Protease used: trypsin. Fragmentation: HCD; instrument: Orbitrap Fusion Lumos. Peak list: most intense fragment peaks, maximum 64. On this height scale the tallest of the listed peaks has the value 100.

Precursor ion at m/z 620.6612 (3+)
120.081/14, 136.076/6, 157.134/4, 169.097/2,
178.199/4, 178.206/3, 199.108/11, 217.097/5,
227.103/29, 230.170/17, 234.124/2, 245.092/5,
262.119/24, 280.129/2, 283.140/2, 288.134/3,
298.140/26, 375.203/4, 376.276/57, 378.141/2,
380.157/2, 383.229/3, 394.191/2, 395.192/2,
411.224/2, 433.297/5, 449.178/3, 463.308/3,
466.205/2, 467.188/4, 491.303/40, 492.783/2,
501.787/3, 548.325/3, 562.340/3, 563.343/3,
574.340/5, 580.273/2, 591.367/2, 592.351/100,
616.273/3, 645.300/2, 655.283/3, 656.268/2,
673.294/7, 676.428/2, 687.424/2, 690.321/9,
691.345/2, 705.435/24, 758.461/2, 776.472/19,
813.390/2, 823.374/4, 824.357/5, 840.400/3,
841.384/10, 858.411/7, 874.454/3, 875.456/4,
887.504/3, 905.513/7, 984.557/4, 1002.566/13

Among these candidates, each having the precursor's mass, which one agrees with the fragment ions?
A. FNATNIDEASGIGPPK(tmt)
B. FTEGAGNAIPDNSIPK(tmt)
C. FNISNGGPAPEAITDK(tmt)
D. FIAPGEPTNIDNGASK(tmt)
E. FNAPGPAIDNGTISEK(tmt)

The answer is C. b and y ions matched in the spectrum: 2 for A, 2 for B, 12 for C, 3 for D and 4 for E.

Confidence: very high
Ions assigned:
376.276 → y1+
491.303 → y2+
592.351 → y3+
705.435 → y4+
776.472 → y5+
905.513 → y6+
1002.566 → y7+
501.787 → y7++
262.119 → b2+
375.203 → b3+
690.321 → b7+
858.411 → b9+
574.340 → y3-H2O+
687.424 → y4-H2O+
758.461 → y5-H2O+
887.504 → y6-H2O+
984.557 → y7-H2O+
492.783 → y7-H2O++
245.092 → b2-NH3+
616.273 → b6-NH3+
673.294 → b7-NH3+
840.400 → b9-H2O+
841.384 → b9-NH3+
234.124 → a2+
169.097 → int(PA)
199.108 → int(PE-CO)
227.103 → int(PE)
280.129 → int(APE-H2O)
283.140 → int(GGPA)
298.140 → int(APE)
395.192 → int(PAPE)
411.224 → int(PEAI)
120.081 → F immonium
230.170 → intact tag